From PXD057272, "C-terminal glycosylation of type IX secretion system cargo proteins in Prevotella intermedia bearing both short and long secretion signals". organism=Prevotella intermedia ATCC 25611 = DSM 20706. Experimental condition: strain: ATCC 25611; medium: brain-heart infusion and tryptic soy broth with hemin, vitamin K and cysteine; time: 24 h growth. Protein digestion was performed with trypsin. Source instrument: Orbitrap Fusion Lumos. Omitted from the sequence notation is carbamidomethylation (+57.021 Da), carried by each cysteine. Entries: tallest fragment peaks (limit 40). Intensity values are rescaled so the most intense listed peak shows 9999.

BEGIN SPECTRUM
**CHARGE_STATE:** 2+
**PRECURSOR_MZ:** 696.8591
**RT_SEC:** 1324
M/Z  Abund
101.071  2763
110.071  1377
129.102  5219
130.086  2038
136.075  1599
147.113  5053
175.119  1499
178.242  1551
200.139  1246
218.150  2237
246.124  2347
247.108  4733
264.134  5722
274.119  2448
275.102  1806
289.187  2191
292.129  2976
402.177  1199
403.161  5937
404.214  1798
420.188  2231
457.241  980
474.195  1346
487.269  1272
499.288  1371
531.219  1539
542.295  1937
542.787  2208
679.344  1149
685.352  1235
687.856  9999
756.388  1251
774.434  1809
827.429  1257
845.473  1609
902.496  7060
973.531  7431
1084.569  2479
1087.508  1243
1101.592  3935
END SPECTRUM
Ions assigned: {"687.86": "precursor-H2O++", "973.53": "y10", "902.50": "y9", "403.16": "b3-NH3", "264.13": "a2", "129.10": "y1-H2O", "147.11": "y1", "1101.59": "y11", "292.13": "b2", "101.07": "a1", "1084.57": "y11-NH3", "274.12": "b2-H2O", "218.15": "y2", "420.19": "b3", "542.79": "y11-NH3++", "289.19": "y3", "130.09": "y1-NH3", "542.30": "y11-H2O++", "774.43": "y7", "275.10": "b2-NH3", "404.21": "y4", "845.47": "y8", "136.08": "immonium Y", "531.22": "b5-NH3", "474.20": "b4-NH3", "487.27": "y10++", "200.14": "y2-H2O", "1087.51": "b10-NH3", "402.18": "b3-H2O"}
Peptide candidates: {"QYQAGAEKLN(+0.98)AAK": "confident"}
PTMs: deamidation on N10 | Elemental formula: C60H97N17O21 | Intensity explained: 83% | Backbone bonds with an ion: 9 of 12 | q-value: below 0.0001 | Precursor neutral mass: 1391.704 Da | Stretches of unproven order: Q1-Y2, E7-L9